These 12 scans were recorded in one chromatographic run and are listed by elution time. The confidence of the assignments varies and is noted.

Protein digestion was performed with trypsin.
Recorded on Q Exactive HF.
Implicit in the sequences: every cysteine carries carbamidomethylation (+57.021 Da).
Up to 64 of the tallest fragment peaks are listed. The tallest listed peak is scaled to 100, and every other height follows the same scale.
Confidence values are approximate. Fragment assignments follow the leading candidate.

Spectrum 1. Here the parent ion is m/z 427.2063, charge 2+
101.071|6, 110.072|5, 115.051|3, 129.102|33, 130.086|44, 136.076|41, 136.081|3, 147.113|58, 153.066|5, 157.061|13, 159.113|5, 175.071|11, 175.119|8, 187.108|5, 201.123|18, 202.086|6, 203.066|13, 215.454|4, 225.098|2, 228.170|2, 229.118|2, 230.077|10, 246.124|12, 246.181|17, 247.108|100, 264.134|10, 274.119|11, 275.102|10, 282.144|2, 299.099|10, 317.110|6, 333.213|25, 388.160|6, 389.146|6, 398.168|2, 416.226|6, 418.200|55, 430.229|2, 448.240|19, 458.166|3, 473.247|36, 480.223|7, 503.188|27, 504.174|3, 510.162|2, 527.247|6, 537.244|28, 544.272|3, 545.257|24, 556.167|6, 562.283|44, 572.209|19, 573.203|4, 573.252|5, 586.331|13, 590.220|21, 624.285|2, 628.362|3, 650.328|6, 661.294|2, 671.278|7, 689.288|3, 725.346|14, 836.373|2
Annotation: 147.113: y1 | 418.200: prec-H2O²⁺ | 562.283: y5 | 130.086: y1-NH3 | 136.076: imm. Y | 129.102: y1-H2O | 503.188: b4-H2O | 333.213: y3 | 545.257: y5-NH3 | 590.220: b5-H2O | 448.240: y4 | 246.181: y2 | 725.346: y6 | 203.066: int. DS | 274.119: b2-H2O | 175.071: int. DS-CO | 275.102: b2-NH3 | 299.099: int. NDS-H2O | 264.134: a2 | 230.077: int. ND | 101.071: a1 | 317.110: int. NDS | 389.146: b3-NH3 | 388.160: b3-H2O | 159.113: int. SV-CO | 187.108: int. SV | 689.288: b6-H2O | 544.272: y5-H2O | 504.174: b4-NH3 | 430.229: y4-H2O | 228.170: y2-H2O
Proposed sequence: QYNDSVK
Confidence in the match: 98%
Modified residues: none
Mass error: +0.4 ppm

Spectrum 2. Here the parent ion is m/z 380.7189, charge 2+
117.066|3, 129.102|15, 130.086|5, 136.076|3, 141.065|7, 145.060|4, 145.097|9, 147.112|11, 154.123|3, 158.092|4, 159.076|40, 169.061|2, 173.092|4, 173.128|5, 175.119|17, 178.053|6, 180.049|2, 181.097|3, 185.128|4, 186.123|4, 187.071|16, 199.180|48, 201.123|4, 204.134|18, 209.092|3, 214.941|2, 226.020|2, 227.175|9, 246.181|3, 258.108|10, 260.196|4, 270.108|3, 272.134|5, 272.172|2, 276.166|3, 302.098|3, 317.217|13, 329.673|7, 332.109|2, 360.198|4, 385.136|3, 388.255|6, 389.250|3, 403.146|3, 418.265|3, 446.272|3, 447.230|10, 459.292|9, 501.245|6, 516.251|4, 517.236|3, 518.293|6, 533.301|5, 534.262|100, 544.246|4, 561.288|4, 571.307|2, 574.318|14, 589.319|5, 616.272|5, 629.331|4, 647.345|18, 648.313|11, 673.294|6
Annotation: 534.262: y5 | 199.180: a2 | 647.345: y6 | 175.119: y1 | 447.230: y4 | 227.175: b2 | 173.128: int. LS-CO | 629.331: y6-H2O | 360.198: y3 | 201.123: int. LS | 158.092: y1-NH3 | 516.251: y5-H2O | 517.236: y5-NH3
Proposed sequence: LLSSNAR
Confidence in the match: 90%
Modified residues: none
Mass error: -0.9 ppm

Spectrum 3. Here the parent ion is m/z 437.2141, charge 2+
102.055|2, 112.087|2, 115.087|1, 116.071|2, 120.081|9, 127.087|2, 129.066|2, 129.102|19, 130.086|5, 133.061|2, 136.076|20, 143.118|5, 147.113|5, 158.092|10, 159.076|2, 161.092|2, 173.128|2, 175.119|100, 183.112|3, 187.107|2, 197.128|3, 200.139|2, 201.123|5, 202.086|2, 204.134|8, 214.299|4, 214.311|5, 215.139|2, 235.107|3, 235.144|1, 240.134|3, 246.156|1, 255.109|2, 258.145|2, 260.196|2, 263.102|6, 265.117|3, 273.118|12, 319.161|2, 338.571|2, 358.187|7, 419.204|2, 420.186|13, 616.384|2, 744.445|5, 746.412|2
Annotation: nothing assigned
Proposed sequence: none found

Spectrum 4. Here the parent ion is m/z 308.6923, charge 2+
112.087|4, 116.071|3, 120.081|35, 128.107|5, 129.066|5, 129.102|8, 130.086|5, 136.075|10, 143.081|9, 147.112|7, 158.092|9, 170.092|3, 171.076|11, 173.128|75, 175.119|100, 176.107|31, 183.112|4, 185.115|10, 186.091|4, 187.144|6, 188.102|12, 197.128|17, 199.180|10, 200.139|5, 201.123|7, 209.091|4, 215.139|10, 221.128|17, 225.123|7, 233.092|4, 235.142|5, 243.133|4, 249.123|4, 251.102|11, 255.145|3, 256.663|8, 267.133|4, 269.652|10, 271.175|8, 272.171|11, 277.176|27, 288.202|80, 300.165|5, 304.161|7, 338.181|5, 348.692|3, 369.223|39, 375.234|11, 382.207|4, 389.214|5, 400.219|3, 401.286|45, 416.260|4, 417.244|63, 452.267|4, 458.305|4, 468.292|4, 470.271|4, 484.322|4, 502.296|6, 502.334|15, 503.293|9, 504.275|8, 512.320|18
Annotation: nothing assigned
Proposed sequence: no confident match

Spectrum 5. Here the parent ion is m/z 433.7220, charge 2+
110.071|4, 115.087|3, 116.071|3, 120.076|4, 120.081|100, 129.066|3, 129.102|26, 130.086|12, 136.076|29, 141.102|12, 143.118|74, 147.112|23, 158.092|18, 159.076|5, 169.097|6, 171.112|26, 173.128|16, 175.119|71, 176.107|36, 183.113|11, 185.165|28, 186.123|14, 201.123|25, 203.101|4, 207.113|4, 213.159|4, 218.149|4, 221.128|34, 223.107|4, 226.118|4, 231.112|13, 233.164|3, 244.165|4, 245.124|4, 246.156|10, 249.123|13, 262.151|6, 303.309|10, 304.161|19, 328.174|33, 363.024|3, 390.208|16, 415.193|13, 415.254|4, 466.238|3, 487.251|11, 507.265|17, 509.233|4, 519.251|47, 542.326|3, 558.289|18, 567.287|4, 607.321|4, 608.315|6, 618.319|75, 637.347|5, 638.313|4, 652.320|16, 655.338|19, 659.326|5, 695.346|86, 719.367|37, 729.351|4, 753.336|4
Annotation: 120.081: imm. F | 618.319: y5 | 175.119: y1 | 519.251: y4 | 719.367: y6 | 221.128: a2 | 158.092: y1-NH3 | 390.208: y3 | 249.123: b2 | 231.112: b2-H2O | 262.151: y2 | 245.124: y2-NH3
Proposed sequence: FTVEQSR
Confidence in the match: 95%
Modified residues: none
Mass error: +0.1 ppm

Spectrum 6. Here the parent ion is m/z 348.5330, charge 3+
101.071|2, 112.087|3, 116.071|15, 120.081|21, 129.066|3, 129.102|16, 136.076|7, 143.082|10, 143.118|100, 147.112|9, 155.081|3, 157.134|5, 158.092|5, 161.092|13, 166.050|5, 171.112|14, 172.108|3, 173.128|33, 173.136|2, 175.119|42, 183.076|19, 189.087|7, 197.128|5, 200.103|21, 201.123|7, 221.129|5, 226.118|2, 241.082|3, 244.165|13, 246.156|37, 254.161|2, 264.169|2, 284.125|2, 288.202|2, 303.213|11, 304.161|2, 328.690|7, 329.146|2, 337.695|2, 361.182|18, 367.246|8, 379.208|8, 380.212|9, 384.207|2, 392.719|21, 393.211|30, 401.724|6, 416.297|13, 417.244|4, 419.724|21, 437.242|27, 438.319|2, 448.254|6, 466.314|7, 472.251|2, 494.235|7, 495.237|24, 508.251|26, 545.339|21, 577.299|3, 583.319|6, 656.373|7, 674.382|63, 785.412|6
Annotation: 143.118: a2 | 674.382: y5 | 175.119: y1 | 393.211: y6-NH3²⁺ | 437.242: y7²⁺ | 392.719: y6-H2O²⁺ | 200.103: int. AQ | 545.339: y4 | 171.112: b2 | 416.297: y3 | 303.213: y2 | 656.373: y5-H2O | 328.690: y5-H2O²⁺ | 785.412: y6-NH3 | 401.724: y6²⁺ | 158.092: y1-NH3 | 112.087: imm. R-NH3 | 172.108: int. AQ-CO | 337.695: y5²⁺ | 329.146: int. AQE | 264.169: y4-H2O²⁺ | 101.071: imm. Q
Proposed sequence: GLAQEELKR
Confidence in the match: 99%
Modified residues: none
Mass error: +0.1 ppm

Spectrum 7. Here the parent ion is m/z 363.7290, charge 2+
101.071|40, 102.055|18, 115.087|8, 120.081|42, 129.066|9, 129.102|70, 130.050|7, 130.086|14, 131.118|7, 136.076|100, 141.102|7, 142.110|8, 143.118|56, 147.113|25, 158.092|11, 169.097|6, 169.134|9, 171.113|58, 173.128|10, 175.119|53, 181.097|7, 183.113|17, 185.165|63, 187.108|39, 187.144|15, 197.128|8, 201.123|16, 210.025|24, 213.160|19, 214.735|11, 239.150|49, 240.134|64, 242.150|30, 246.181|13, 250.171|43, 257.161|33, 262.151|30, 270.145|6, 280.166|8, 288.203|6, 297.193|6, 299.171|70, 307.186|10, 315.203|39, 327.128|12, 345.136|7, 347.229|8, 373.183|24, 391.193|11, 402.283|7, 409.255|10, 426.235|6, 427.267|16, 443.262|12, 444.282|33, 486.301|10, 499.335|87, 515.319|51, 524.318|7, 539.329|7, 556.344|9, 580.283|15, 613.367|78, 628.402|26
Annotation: 129.102: y1-H2O | 171.113: b2 | 143.118: a2 | 101.071: imm. Q | 315.203: y3 | 147.113: y1 | 130.086: y1-NH3 | 443.262: y4 | 556.344: y5 | 426.235: y4-NH3 | 297.193: y3-H2O
Proposed sequence: GILQAPK
Confidence in the match: 55%

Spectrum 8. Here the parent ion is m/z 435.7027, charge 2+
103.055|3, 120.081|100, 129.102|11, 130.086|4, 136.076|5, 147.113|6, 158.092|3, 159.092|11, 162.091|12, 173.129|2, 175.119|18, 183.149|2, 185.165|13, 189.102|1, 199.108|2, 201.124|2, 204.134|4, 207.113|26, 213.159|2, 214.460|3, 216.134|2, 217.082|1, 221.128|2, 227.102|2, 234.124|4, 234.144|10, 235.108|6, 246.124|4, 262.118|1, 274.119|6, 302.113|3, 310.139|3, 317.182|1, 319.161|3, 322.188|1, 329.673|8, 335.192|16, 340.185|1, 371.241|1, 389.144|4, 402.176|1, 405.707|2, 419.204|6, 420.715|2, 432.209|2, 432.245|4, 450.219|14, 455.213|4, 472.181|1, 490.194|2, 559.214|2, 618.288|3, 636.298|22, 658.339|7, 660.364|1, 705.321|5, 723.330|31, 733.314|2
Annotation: 120.081: imm. F | 723.330: y6 | 207.113: a2 | 636.298: y5 | 335.192: y3 | 450.219: y4 | 129.102: y1-H2O | 159.092: imm. W | 234.144: y2 | 235.108: b2 | 147.113: y1 | 274.119: int. SW | 705.321: y6-H2O | 389.144: int. SWD | 130.086: y1-NH3 | 246.124: int. SW-CO | 310.139: y5-NH3²⁺ | 618.288: y5-H2O | 302.113: int. WD | 432.209: y4-H2O | 216.134: y2-H2O | 490.194: int. SWDT | 217.082: int. DT | 317.182: y3-H2O
Proposed sequence: FSWDTSK
Confidence in the match: 99%
Modified residues: none
Mass error: -1.2 ppm

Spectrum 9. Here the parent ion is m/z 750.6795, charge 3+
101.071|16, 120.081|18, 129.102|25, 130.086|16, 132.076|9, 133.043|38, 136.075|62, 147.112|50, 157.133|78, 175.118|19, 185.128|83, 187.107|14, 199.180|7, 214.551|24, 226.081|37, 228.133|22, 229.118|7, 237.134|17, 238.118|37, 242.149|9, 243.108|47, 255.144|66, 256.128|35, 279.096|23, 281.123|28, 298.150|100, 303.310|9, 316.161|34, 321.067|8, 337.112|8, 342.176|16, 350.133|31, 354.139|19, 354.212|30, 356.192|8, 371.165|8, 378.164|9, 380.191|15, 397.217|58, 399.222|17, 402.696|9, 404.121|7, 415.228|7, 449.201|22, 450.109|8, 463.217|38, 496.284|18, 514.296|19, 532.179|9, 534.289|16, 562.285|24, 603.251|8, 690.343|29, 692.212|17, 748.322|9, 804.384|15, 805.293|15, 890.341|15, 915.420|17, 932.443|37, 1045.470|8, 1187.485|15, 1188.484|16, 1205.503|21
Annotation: nothing assigned
Proposed sequence: unidentified

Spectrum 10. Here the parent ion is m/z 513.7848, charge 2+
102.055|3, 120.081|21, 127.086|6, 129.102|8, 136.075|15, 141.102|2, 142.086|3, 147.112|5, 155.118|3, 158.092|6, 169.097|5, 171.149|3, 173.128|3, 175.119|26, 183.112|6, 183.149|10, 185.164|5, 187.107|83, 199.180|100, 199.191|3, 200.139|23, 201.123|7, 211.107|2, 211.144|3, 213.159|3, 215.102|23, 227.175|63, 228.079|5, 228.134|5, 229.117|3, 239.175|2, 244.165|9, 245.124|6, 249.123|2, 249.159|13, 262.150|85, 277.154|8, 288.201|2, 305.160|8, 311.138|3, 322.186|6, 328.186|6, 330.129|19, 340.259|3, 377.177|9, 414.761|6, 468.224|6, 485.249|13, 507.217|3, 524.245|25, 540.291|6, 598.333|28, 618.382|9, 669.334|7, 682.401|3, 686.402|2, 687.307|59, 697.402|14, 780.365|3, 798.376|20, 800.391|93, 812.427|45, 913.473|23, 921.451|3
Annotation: nothing assigned
Proposed sequence: not identified
A peptide near this m/z would explain some peaks: DVDVLYFR (2+), giving 175.119: y1 | 215.102: b2 | 322.186: y2 | 330.129: b3 | 485.249: y3 | 598.333: y4 | 697.402: y5 | 812.427: y6

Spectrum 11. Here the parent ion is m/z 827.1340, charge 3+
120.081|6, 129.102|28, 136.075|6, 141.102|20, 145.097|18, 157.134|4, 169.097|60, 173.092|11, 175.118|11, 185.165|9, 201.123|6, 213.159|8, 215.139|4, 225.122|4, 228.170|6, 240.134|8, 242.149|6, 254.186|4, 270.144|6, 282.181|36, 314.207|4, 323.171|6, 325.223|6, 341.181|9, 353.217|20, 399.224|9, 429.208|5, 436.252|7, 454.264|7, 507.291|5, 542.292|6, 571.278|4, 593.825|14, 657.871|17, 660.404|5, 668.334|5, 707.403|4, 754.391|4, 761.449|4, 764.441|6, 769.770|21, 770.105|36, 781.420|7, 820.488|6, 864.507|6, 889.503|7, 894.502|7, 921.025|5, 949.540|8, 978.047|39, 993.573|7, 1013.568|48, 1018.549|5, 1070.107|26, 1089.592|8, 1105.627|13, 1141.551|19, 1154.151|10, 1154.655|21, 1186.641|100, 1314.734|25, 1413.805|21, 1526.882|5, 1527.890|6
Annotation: 978.047: y16²⁺ | 282.181: int. PLA | 770.105: y20³⁺ isotope | 129.102: y1-H2O | 1070.107: y18²⁺ | 769.770: y20³⁺ | 1154.655: y20²⁺ isotope | 1413.805: y11 | 353.217: int. PAAL | 145.097: a2 | 1105.627: y19²⁺ | 173.092: b2 | 1154.151: y20²⁺ | 341.181: b4 | 240.134: int. APA | 242.149: a3 | 323.171: b4-H2O | 270.144: b3 | 136.075: imm. Y | 1527.890: y12 isotope | 507.291: b6-H2O | 1526.882: y12 | 707.403: y11²⁺
Proposed sequence: TAPAALM(+15.99)PLALYQQVKDHVLRK
Confidence in the match: 70%
Competing matches: TAPALAM(+15.99)PLALYQQVKDHVLRK, 20%

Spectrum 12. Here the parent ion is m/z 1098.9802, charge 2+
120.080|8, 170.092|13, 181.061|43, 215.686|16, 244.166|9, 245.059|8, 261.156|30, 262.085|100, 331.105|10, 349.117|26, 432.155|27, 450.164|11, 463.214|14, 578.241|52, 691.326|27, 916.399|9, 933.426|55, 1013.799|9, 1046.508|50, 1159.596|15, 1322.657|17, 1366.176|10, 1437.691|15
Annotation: nothing assigned
Proposed sequence: none found